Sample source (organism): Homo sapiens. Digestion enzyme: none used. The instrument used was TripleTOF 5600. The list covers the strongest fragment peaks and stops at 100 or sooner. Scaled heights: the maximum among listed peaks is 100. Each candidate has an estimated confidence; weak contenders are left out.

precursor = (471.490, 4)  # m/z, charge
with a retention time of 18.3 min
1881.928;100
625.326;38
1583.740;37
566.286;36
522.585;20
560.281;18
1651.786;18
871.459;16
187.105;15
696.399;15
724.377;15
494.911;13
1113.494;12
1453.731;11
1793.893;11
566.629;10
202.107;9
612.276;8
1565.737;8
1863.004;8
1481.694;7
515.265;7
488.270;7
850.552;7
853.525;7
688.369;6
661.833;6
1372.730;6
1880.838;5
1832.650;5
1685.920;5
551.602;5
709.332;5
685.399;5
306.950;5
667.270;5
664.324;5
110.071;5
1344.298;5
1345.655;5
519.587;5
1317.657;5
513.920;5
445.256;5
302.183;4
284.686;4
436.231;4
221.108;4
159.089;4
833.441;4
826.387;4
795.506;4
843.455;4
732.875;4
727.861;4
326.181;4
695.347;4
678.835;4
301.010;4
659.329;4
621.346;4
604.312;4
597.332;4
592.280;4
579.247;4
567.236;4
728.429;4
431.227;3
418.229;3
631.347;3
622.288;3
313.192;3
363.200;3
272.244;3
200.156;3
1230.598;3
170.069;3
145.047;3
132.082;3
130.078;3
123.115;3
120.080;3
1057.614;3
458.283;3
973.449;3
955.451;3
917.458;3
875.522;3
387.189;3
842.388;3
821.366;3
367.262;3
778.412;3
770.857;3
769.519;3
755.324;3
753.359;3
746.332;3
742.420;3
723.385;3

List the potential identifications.
- SPFRHVFWGSGSHTLPA (prob. 0.95)

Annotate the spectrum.
y2 187.105, b4 488.270, b5 625.326, b6 724.377, b7 871.459, b7^2 436.231, b12 1345.655, b13^3 494.911, b14 1583.740, b15^3 566.286, b16 1793.893, b12-18^2 664.324, b14-18 1565.737, a5 597.332, a6 696.399, a12 1317.657, H immonium 110.071, F immonium 120.080, W immonium 159.089

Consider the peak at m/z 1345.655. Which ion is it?
That peak, m/z 1345.655, is b12: the first 12 residues (SPFRHVFWGSGS), charge 1+.

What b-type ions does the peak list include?
b4, b5, b6, b7, b12, b13, b14, b15 and b16.